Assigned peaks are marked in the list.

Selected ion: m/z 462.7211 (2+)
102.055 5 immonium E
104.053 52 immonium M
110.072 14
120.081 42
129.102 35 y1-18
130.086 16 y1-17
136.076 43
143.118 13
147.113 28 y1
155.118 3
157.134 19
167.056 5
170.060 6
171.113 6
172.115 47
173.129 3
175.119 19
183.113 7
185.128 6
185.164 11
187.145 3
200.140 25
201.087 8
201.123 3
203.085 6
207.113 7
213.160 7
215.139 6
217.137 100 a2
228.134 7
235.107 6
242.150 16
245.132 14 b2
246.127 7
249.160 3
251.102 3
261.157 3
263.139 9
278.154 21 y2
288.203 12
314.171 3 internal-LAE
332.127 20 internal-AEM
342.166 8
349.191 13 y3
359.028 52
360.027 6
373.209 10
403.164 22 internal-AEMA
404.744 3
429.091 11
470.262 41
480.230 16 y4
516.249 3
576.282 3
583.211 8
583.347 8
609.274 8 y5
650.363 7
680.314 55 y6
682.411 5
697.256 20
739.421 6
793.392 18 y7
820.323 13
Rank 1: MLAEMAMK
Certainty: very high
Modified residues: none | Formula: C38H69N9O11S3 | Monoisotopic mass: 923.4279 Da | Precursor error: -0.2 ppm | Share of listed intensity explained: 42% | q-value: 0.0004 | From protein: Medium-chain specific acyl-CoA dehydrogenase, mitochondrial (ACADM, P11310) | Residues: 322-329 | Residues whose order the peaks leave open: none

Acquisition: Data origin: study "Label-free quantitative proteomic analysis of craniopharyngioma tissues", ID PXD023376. The sample material stems from Homo sapiens. Recorded for this sample: material: tumor tissue; clinical group: adamantinomatous craniopharyngioma. Enzyme used for proteolysis: trypsin. Fragmentation by HCD; spectra measured on Q Exactive Plus.